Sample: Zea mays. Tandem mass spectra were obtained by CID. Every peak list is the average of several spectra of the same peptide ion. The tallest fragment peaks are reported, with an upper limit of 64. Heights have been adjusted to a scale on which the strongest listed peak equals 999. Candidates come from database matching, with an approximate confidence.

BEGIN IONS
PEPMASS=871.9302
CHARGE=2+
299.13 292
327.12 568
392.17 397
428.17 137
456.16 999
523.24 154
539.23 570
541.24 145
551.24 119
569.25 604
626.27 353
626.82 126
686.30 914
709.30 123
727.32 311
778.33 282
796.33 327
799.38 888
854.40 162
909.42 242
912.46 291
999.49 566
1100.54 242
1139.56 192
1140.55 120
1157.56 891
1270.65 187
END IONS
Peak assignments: b5-NH3 (456.16), y5 (686.30), y10 (1157.56), y6 (799.38), b6-NH3 (569.25), y4 (539.23), b4-NH3 (327.12), y8 (999.49), y3 (392.17), b7-NH3 (626.27), b8-NH3 (727.32), y7 (912.46), y9 (1100.54), y10-H2O (1139.56), y11 (1270.65), y11-H2O++ (626.82), y10-H2O isotope (1140.55)
Leading candidate: QSGAELGTSILFFGC[+57.0215]R
Estimated confidence: 0.99
Alternatives: none
PTMs: carbamidomethylation on C15
Calculated monoisotopic mass: 1741.8458 Da
Matched intensity: 81%
Cleavages seen: 9 of 15
Stretches of unproven order: Q1-E5, G14-R16